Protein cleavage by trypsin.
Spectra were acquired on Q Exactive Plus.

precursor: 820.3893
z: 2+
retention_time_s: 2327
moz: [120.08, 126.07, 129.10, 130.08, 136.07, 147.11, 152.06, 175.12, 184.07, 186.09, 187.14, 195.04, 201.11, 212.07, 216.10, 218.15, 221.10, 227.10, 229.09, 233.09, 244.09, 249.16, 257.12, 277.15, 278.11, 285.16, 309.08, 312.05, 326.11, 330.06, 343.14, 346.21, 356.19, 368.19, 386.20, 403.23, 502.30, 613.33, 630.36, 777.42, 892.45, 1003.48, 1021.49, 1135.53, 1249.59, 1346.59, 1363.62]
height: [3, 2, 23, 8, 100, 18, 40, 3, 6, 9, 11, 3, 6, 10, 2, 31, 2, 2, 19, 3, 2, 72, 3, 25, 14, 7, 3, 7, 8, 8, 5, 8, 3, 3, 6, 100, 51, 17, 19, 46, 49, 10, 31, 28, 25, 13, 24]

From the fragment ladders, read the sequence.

In neutral form, the 2+ precursor at m/z 820.3893 has a mass of 1638.764 Da.

y series, read from the C-terminus, beginning at water plus a proton (19.018):
y1 147.11: +128.09 = K
y2 218.15: +71.04 = A
y3 346.21: +128.06 = Q
y4 403.23: +57.02 = G
y5 502.30: +99.07 = V
y6 630.36: +128.06 = Q
y7 777.42: +147.06 = F
y8 892.45: +115.03 = D
y9 1021.49: +129.04 = E
y10 1135.53: +114.04 = N
y11 1249.59: +114.06 = N
y12 1363.62: +114.03 = N
End of the y ladder to MH+: 276.15 = a gap that may be L/I + Y (this step gives no order)

So far the sequence reads (276.15 Da)NNNEDFQVGQAK, with masses in place of the unread parts.

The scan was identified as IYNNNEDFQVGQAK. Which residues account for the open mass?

- IY: calculated 276.147, observed 276.15
Its calculated mass is 1638.764 Da, and the precursor gives 1638.764.

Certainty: 0.99
Peak identities:
147.11  y1
218.15  y2
346.21  y3
403.23  y4
502.30  y5
630.36  y6
777.42  y7
892.45  y8
1021.49  y9
1135.53  y10
1249.59  y11
1363.62  y12
277.15  b2
129.10  y1-H2O
130.08  y1-NH3
386.20  y4-NH3
613.33  y6-NH3
1003.48  y9-H2O
1346.59  y12-NH3
249.16  a2
186.09  GQ internal
216.10  NE-CO internal
229.09  NN internal
244.09  NE internal
257.12  GQA internal
278.11  YN internal
285.16  QVG internal
343.14  NNN internal
356.19  VGQA internal
120.08  immonium F
136.07  immonium Y